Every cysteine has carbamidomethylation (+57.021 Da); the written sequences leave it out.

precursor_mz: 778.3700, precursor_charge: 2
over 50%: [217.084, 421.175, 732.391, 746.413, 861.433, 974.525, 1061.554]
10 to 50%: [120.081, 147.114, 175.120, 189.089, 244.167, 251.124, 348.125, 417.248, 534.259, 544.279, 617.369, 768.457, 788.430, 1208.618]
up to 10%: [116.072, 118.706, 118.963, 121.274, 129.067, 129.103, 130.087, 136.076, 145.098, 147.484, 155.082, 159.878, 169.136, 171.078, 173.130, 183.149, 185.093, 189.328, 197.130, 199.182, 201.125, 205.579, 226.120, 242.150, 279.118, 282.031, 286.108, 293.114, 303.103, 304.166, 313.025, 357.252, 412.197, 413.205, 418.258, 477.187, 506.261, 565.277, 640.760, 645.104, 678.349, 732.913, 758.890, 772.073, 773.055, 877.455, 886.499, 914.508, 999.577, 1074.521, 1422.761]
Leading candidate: SEMFSLEDSIIER, highly likely
Modified residues: none; Molecular formula: C66H106N16O25S; Cleavages seen: 10 of 12; Taxon: Homo sapiens; Order not fixed by the main ion series: S1-E2, S9-I10
Assignments:
| m/z | ion |
|---|---|
| 120.081 | F immonium |
| 173.130 | int. SL-CO |
| 175.120 | y1 |
| 189.089 | a2 |
| 201.125 | int. SL |
| 217.084 | b2 |
| 251.124 | int. MF-CO |
| 279.118 | int. MF |
| 304.166 | y2 |
| 348.125 | b3 |
| 417.248 | y3 |
| 477.187 | b4-H2O |
| 617.369 | y5 |
| 732.391 | y6 |
| 861.433 | y7 |
| 974.525 | y8 |
| 1061.554 | y9 |
| 1208.618 | y10 |

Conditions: Origin (species): Homo sapiens. MS2 fragmentation method: HCD.